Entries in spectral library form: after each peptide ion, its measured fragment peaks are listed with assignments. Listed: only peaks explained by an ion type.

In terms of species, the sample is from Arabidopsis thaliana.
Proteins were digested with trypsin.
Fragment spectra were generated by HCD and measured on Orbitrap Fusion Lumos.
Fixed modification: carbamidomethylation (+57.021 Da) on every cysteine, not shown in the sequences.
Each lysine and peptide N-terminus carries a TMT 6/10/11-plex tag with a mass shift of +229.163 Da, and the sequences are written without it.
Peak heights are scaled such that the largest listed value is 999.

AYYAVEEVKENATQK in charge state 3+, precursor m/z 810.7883
136.0757	107	imm. Y
230.1701	999	intact tag
273.2125	176	a1
301.2071	332	b1
376.2758	418	y1
436.2759	149	a2
464.2712	256	b2
504.3352	141	y2
605.3839	138	y3
627.3351	283	b3
638.8850	183	y7++
676.4188	194	y4
688.4210	285	y8++
698.3710	320	b4
752.9405	106	y9++
756.4317	241	b9++
790.4600	290	y5
797.4400	271	b5
804.7833	347	precursor-H2O+++
805.1155	575	precursor-NH3+++
817.4647	202	y10++
820.9520	197	b10++
867.0011	138	y11++
867.4970	240	y11++ isotope
877.9754	214	b11++
902.5148	370	y12++
919.5059	234	y6
926.4882	192	b6
984.0444	301	y13++
1028.0402	117	b14++
1055.5247	214	b7
1065.5790	367	y14++
Estimated probability: 0.99